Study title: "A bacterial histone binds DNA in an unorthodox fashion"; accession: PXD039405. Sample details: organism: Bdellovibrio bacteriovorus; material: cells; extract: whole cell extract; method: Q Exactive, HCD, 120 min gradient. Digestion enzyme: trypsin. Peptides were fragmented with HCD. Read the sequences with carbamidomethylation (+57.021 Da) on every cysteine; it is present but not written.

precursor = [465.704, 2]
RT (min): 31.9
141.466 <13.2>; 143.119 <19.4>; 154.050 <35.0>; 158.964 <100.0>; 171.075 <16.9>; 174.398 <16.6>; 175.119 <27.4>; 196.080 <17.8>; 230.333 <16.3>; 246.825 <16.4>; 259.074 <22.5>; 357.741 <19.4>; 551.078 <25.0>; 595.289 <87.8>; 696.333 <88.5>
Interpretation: SM(ox)TYQER
How sure: 95%
Elemental formula: C37H59N11O15S
Calculated monoisotopic mass: 929.3913 Da
Explained intensity: 42%
Bonds covered: 3 of 6
From protein: Signal recognition particle protein (srp54, Q6ML93)
Position in protein: 388-394
Species: Bdellovibrio bacteriovorus
Matched peaks: y1 175.119, y4 595.289, y5 696.333, b2-CH4SO 171.075